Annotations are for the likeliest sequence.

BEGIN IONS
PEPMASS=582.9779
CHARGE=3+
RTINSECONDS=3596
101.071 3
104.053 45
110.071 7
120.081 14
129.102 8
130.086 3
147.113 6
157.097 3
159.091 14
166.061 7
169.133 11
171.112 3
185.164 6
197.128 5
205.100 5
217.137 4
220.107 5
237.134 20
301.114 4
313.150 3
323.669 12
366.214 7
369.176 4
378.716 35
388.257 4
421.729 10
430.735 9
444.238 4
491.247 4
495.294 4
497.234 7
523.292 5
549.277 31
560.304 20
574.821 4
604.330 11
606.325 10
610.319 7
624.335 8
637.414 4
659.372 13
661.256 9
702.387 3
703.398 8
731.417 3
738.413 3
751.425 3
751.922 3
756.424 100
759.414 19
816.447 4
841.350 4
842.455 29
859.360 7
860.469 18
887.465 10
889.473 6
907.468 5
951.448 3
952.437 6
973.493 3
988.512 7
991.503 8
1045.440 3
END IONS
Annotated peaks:
- 147.11: y(1) +K
- 388.26: y(3) +QI
- 560.30: y(5) +GD
- 659.37: y(6) +V
- 756.42: y(7) +P
- 378.72: y(7)^2
- 887.47: y(8) +M
- 444.24: y(8)^2
- 988.51: y(9) +T
- 237.13: b(2) +VH
- 549.28: b(6)
- 323.67: b(7)^2 +P
- 759.41: b(8) +I
- 860.47: b(9) +T
- 430.74: b(9)^2
- 991.50: b(10) +M
- 129.10: y(1)-H2O
- 130.09: y(1)-NH3
- 738.41: y(7)-H2O
- 842.46: b(9)-H2O
- 421.73: b(9)-H2O^2
- 973.49: b(10)-H2O
- 731.42: a(8)
- 157.10: internal VG
- 169.13: internal PV-CO
- 197.13: internal PV
- 301.11: internal GDQ
- 313.15: internal PTGG
- 369.18: internal PVGD
- 497.23: internal PVGDQ
- 610.32: internal PVGDQI
- 101.07: immonium Q
- 104.05: immonium M
- 110.07: immonium H
Top candidate: VHPTGGPITMPVGDQIK (prob. 99%)
Error: -0.9 ppm
Cleavages seen: 10 of 16
Protein's organism: Bacteroides intestinalis
Neutral mass: 1745.912 Da
Residues the ladder does not order: V1-H2, P3-G6, G13-D14, Q15-I16
Another precursor seems to contribute: MREEDPTWVIEQSK, charge 3, m/z 583.28; its peaks: y(4) 491.25, y(5) 604.33, y(6) 703.40, b(7) 859.36, y(7) 889.47, b(8) 1045.44

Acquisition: Protease for the digest: trypsin. Acquisition details: instrument Orbitrap Exploris 480, fragmentation HCD.